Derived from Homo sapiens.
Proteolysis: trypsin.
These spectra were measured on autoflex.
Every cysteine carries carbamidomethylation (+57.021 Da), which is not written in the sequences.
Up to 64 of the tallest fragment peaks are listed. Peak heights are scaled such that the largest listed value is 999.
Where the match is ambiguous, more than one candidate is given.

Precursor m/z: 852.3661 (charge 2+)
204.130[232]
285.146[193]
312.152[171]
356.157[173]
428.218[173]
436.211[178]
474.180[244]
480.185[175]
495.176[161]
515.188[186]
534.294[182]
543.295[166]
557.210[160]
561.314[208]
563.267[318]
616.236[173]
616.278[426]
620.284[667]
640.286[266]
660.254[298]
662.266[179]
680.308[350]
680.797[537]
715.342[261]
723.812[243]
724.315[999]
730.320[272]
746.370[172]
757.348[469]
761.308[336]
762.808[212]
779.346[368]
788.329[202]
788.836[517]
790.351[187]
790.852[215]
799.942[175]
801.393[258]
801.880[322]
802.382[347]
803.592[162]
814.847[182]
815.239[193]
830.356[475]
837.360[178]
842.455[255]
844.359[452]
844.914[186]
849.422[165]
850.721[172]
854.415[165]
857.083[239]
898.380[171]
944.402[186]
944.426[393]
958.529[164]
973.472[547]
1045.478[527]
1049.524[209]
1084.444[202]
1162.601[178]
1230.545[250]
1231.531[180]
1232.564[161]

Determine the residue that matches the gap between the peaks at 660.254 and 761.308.
The peaks are 101.054 apart, matching threonine (T) with residue mass 101.048.

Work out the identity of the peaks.
620.28: y(6), 757.35: y(7), 779.35: y(13)-H2O++, 680.31: y(11)++, 761.31: b(7), 563.27: y(5), 660.25: b(6), 1230.55: y(10), 474.18: b(5), 723.81: y(12)++, 204.13: y(2), 788.33: y(13)++, 1084.44: b(9), 814.85: y(14)-H2O++

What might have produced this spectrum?
GAESEWTWHGETEGK (near certain, 99%)

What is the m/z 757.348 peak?
The ion observed at m/z 757.348 is y(7). It represents the last 7 residues (HGETEGK), charge 1+.

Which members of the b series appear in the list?
b5, b6, b7 and b9.

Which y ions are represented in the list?
y2, y5, y6, y7, y10, y11, y12 and y13.

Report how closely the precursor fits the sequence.
The error is -2.7 ppm, given a calculated m/z of 852.3684.